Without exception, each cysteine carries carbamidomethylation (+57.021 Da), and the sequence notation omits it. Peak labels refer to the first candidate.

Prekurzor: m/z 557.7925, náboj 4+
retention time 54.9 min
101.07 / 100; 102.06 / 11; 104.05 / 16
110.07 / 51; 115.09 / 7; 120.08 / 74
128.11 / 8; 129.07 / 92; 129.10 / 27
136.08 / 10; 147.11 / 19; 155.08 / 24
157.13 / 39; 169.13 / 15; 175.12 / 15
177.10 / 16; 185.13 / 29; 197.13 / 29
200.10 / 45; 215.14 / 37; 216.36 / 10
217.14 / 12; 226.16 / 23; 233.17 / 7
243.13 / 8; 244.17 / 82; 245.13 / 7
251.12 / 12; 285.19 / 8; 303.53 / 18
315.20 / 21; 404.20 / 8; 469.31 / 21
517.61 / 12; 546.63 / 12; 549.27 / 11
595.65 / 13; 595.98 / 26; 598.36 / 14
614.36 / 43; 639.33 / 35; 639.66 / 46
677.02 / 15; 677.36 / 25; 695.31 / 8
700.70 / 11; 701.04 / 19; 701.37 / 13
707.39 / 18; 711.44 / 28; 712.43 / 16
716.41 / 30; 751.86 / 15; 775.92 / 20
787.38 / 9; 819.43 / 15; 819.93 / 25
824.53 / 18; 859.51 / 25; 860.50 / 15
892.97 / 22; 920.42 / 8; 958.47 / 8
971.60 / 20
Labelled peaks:
* 147.11 = y1
* 244.17 = y2
* 315.20 = y3
* 712.43 = y7
* 859.51 = y8
* 707.39 = y13^2
* 775.92 = y14^2
* 517.61 = y14^3
* 819.43 = y15^2
* 546.63 = y15^3
* 892.97 = y16^2
* 595.65 = y16^3
* 958.47 = y17^2
* 639.33 = y17^3
* 677.02 = y18^3
* 700.70 = y19^3
* 129.07 = b2
* 200.10 = b3
* 787.38 = b15^2
* 129.10 = y1-18
* 226.16 = y2-18
* 101.07 = a2
* 157.13 = int. AL-28
* 185.13 = int. AL
* 217.14 = int. LM-28
* 245.13 = int. LM
* 104.05 = M immonium
* 110.07 = H immonium
* 120.08 = F immonium
* 595.98 = y16^3 13C
* 639.66 = y17^3 13C
* 677.36 = y18^3 13C
* 819.93 = y15^2 13C
Interpretation: GAALMFSHGFNVHFGQIVAPK
Certainty: near certain, 99%
Alternative assignments: n/a
Modified residues: none; Molecular formula: C104H154N28O25S; Monoisotopic mass: 2227.1361 Da; Bonds covered: 13 of 20; From protein: Ketol-acid reductoisomerase (NADP(+)) (ilvC, A0ABT6TK08); Order not shown by the fragments: G1-A2, G9-H13, Q16-V18
Apparently also in the isolation window: EIGFGAQFLIEPKPK (3+), giving b2 243.13, y4 469.31, y5 598.36, y6 711.44, y7 824.53, y8 971.60

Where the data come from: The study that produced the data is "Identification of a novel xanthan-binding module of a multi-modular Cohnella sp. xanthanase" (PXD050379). The biological source of the sample is Cohnella sp. Proteins were cut into peptides with trypsin. Acquisition: HCD on Q Exactive HF.